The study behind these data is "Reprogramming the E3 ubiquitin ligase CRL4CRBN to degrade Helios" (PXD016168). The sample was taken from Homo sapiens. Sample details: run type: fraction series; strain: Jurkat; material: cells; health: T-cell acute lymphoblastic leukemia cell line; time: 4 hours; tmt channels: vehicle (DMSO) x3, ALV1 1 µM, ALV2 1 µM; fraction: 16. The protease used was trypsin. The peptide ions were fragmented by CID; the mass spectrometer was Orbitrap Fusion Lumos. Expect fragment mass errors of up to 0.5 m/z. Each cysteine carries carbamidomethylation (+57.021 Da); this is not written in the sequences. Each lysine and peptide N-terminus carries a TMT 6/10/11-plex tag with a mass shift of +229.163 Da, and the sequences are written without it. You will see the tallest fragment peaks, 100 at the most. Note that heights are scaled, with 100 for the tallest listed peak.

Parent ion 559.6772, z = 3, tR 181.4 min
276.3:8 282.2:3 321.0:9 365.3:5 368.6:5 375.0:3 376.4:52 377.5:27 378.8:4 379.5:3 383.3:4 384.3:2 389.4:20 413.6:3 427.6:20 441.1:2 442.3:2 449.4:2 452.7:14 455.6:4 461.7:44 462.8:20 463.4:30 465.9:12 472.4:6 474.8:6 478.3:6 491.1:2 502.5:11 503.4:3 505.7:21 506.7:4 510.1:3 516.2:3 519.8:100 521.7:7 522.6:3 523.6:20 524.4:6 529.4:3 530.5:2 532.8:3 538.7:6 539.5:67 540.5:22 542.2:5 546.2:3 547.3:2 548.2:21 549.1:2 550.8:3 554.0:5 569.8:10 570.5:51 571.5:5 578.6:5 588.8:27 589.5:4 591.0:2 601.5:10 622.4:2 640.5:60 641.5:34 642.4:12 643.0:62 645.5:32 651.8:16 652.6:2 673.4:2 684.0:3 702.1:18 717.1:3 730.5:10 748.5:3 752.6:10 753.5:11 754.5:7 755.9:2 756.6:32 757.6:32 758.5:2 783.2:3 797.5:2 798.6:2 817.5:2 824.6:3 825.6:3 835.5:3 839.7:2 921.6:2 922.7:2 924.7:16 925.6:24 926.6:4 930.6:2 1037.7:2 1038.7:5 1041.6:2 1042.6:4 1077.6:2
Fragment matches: 321.0 y(3)²⁺; 376.4 y(1); 427.6 b(5)²⁺; 461.7 y(6)²⁺; 519.8 b(7)²⁺; 539.5 y(2); 540.5 y(2) iso1; 569.8 b(8)²⁺; 570.5 b(3); 571.5 b(3) iso1; 640.5 y(3); 651.8 b(9)²⁺; 753.5 y(4); 756.6 b(4); 824.6 y(5); 921.6 y(6); 924.7 b(6); 1037.7 b(7)
Proposed peptides:
#1 IVQWPAITYK - very strong, 99%
Chemical formula: C76[13C]8H131N15[15N]2O18
Theoretical neutral mass: 1676.0067 Da
Share of listed intensity explained: 44%
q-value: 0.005
Protein's organism: Homo sapiens
Order not shown by the fragments: I1-Q3